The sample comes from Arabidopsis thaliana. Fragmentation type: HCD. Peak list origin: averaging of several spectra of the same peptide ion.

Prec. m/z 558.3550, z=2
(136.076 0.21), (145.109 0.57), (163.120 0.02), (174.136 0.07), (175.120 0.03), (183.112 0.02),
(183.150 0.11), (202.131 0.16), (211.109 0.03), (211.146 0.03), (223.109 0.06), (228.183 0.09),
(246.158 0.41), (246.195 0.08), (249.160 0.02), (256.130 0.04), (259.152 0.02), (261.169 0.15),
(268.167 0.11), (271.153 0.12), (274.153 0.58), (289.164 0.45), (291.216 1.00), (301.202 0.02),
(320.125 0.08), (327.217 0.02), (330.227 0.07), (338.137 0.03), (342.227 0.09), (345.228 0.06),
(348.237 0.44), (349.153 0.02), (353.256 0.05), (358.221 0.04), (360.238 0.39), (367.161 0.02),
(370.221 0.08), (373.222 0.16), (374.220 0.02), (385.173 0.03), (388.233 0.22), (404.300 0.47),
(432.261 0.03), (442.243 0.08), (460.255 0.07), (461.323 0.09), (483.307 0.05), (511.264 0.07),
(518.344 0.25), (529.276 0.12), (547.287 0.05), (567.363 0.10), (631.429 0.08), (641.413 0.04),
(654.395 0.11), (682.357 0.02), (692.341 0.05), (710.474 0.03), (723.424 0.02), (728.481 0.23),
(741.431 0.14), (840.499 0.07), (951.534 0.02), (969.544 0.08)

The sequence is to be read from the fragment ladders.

The uncharged mass of the precursor at m/z 558.3550 (2+) is 1114.695 Da.

Take water plus a proton (19.018) as the start and read the y series from the C-terminus:
y1 291.216: +272.198 = K(+144.10)
y2 348.237: +57.021 = G
y3 461.323: +113.086 = L/I
y4 518.344: +57.021 = G
y5 631.429: +113.085 = L/I
y6 728.481: +97.052 = P
From the last y ion up to MH+: 387.22 = maybe G + W, or R + S, after taking off the terminal +144.10; order not shown

For the b series, read from the N-terminus and start from a proton (1.007):
b1 202.131: +201.124 = G with the terminal +144.10
b2 289.164: +87.033 = S
b3 388.233: +99.069 = V

This spectrum was matched to (+144.10)-GSVPIGIGK(+144.10), which has a computed mass of 1114.695 Da. These steps cannot tell L from I.

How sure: near certain, 99%
Identified fragments: 291.216: y1 | 145.109: tag ion | 289.164: b2 | 348.237: y2 | 360.238: a3 | 518.344: y4 | 728.481: y6 | 388.233: b3 | 202.131: b1 | 261.169: a2 | 271.153: b2-H2O | 183.150: int. PI-CO | 268.167: int. PIG | 461.323: y3 | 370.221: b3-H2O | 631.429: y5 | 330.227: y2-H2O | 174.136: a1 | 211.146: int. PI